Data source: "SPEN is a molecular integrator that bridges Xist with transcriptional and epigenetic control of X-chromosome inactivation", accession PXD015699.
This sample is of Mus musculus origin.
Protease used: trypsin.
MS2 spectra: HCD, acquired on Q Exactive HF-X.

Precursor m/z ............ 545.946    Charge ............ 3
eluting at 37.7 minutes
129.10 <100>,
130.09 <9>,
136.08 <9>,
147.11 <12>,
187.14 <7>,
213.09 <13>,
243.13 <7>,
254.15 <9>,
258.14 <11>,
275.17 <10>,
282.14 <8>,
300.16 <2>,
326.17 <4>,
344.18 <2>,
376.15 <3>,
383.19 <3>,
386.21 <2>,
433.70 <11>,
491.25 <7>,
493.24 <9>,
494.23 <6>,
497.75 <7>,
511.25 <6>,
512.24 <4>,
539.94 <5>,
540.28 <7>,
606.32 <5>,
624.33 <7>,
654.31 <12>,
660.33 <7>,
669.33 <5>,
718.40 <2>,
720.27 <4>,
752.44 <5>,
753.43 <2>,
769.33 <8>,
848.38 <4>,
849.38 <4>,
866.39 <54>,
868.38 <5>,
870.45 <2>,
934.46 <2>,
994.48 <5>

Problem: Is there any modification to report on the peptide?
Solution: No, there is none to report.

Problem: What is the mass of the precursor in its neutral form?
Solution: M = (m/z − 1.00728) × 3 = 1634.816 Da.

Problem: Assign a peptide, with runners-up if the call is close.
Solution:
1. QGLETLKPDYSEQK | firm

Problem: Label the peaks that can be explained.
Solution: 129.10 is y1-18, 130.09 is y1-17, 136.08 is Imm-Y, 147.11 is y1, 213.09 is internal-PD, 243.13 is internal-LE, 258.14 is y2-17, 275.17 is y2, 282.14 is b3-17, 326.17 is internal-LET-18, 344.18 is internal-LET, 376.15 is internal-PDY, 386.21 is y3-18, 433.70 is y7^2, 491.25 is y4, 497.75 is y8^2, 511.25 is b5-18, 539.94 is parent-18^3, 540.28 is parent-18^3+i, 624.33 is b6-18, 654.31 is y5, 660.33 is y11-18^2, 669.33 is y11^2, 769.33 is y6, 848.38 is y7-18, 866.39 is y7, 994.48 is y8

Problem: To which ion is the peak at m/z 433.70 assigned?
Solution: m/z 433.70 represents y7^2, namely the last 7 residues (PDYSEQK), charge 2+.

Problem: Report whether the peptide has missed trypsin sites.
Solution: Missed cleavages: none.

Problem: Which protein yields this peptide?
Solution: FMR1-interacting protein NUFIP2 (Nufip2, Q5F2E7), residues 256 to 269.

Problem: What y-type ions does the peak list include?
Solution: y1, y2, y4, y5, y6, y7, y8 and y11.